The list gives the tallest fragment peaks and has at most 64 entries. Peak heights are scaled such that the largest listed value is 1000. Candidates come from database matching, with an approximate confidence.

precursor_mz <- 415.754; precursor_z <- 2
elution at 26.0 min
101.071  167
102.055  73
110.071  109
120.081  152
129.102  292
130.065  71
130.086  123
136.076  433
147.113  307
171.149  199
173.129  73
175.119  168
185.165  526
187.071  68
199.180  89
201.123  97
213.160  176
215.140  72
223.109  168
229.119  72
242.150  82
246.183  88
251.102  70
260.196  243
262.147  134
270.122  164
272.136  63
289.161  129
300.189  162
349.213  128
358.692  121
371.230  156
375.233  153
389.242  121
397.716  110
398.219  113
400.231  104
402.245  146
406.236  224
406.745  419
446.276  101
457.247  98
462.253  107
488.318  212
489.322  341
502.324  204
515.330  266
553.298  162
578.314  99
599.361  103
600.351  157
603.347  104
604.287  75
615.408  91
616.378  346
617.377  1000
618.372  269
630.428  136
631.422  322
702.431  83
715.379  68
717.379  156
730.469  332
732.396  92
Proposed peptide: QSLLEIK
Estimated confidence: confident, 99%
Chemical formula: C37H67N9O12
Monoisotopic mass: 829.4909 Da
Explained intensity: 21%
Bonds covered: 5 of 6
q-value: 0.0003
Protein: Pyridoxal phosphate homeostasis protein (Celly_3279, F0RF79)
Species: Cellulophaga lytica
Observed mass: 829.493 Da
Peak labels:
| m/z | ion |
|---|---|
| 101.071 | a1 |
| 102.055 | immonium E |
| 129.102 | y1-H2O |
| 130.086 | y1-NH3 |
| 147.113 | y1 |
| 260.196 | y2 |
| 371.230 | y3-H2O |
| 389.242 | y3 |
| 406.745 | prec-H2O^2 |
| 502.324 | y4 |
| 553.298 | b5-H2O |
| 615.408 | y5 |

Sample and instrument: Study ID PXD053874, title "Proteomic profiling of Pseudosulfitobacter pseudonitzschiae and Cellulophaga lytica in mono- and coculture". Species listed for the study: Cellulophaga lytica and Pseudosulfitobacter pseudonitzschiae. Experimental condition: material: cells from agar colonies; medium: RMAR agar (1.2% agar). The protease used was trypsin. Fragmentation: HCD; instrument: Orbitrap Exploris 480.